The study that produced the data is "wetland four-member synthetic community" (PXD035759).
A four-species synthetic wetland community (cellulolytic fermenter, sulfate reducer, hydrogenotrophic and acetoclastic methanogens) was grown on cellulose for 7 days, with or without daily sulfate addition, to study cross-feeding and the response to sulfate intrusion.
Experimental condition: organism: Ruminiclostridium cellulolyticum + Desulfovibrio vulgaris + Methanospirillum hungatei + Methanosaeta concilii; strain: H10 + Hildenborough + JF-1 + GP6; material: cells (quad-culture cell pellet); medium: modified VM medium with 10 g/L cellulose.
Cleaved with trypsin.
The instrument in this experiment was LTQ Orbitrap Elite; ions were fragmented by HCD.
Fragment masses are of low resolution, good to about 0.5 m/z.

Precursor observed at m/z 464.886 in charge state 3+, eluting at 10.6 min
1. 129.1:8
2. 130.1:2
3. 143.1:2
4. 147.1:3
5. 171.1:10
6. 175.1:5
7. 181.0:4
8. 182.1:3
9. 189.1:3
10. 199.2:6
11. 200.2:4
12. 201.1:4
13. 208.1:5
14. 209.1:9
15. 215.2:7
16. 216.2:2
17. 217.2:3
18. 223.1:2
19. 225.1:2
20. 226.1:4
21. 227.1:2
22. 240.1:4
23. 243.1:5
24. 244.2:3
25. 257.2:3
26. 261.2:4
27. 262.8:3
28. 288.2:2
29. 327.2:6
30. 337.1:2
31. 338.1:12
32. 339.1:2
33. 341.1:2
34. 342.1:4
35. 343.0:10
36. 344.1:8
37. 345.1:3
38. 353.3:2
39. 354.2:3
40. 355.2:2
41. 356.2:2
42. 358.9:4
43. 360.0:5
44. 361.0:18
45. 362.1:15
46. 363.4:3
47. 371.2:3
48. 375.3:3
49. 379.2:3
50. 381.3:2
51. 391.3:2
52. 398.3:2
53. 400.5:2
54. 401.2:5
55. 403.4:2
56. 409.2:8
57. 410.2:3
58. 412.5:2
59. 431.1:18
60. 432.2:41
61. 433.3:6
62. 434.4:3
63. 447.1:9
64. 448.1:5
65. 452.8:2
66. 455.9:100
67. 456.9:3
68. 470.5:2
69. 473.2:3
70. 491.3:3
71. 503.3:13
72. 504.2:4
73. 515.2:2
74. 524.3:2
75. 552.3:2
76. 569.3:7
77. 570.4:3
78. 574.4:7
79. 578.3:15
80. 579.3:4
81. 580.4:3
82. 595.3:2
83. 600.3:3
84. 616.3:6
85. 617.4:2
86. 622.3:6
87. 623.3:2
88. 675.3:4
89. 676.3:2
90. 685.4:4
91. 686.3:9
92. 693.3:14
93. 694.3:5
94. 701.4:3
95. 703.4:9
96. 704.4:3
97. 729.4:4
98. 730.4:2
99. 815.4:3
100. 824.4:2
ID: VVQQNMDSETNK
Estimated confidence: very strong
Other possibilities: none found
Elemental formula: C55H93N17O23S
Matched intensity: 16%
Backbone bonds with an ion: 8 of 11
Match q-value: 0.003
Neutral mass: 1391.636 Da
Residues whose order the peaks leave open: Q4-N5, E9-T10
Matched peaks: 147.1: y1; 171.1: a2; 199.2: b2; 261.2: y2; 327.2: b3; 338.1: y6-H2O++; 491.3: y4; 569.3: b5; 570.4: b5 iso1; 578.3: y5; 579.3: y5 iso1; 693.3: y6; 694.3: y6 iso1; 815.4: b7; 824.4: y7